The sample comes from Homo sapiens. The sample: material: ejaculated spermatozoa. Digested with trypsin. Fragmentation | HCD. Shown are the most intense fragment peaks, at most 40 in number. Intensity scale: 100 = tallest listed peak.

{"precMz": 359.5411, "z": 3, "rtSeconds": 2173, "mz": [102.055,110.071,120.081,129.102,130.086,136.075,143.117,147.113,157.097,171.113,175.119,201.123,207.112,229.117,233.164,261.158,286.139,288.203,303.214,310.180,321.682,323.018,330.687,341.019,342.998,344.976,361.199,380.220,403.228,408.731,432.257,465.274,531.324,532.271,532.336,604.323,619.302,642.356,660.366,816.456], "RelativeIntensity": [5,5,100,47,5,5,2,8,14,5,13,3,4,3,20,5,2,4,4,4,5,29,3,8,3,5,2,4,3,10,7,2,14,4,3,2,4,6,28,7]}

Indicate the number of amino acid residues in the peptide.
9 residues long.

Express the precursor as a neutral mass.
Computed: 1075.601 Da. Method: (m/z − 1.00728) × 3.

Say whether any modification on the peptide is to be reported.
No, none to report.

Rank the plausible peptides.
FLGVEVERK, secure

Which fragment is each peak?
- imm. E, 102.06
- imm. F, 120.08
- y1-H2O, 129.10
- y1-NH3, 130.09
- LG-CO internal, 143.12
- y1, 147.11
- GV internal, 157.10
- LG internal, 171.11
- VE-CO internal, 201.12
- VE internal, 229.12
- a2, 233.16
- b2, 261.16
- GVE internal, 286.14
- y2, 303.21
- y5-H2O²⁺, 321.68
- y5²⁺, 330.69
- y6²⁺, 380.22
- y7²⁺, 408.73
- y3, 432.26
- y8²⁺, 465.27
- y4, 531.32
- y5-H2O, 642.36
- y5, 660.37
- y7, 816.46

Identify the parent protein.
CKLF-like MARVEL transmembrane domain-containing protein 1 (CMTM1, Q8IZ96), residues 141 to 149.

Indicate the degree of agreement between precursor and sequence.
Theory gives m/z 359.5415; the error is then -1.0 ppm.